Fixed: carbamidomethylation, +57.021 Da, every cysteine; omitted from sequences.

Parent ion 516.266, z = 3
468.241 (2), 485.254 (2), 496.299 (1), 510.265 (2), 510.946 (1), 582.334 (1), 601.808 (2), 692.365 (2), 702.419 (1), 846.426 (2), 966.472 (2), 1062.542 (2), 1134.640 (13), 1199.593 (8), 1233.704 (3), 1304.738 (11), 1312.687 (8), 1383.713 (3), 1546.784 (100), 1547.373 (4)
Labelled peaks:
468.241  y4
1062.542  y9
1199.593  y10
1312.687  y11
1383.713  y12
692.365  y12++
485.254  b4
966.472  b8
510.265  p-H2O+++
1546.784  p
Call: YAIHCIHAIFSSK
Match probability: 0.99
Molecular formula: C71H107N19O18S
Calculated mass: 1545.7762 Da
Intensity explained: 76%
Backbone bonds with an ion: 6 of 12
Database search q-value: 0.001
Measured neutral mass: 1545.776 Da

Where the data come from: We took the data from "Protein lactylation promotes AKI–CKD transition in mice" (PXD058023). Organism of origin: Mus musculus. Conditions of this sample: material: kidney. For digestion, trypsin was used. The experiment used timsTOF Pro as its mass spectrometer. These are deconvoluted peaks, so an ion of higher charge, the precursor included, can appear at its 1+ m/z.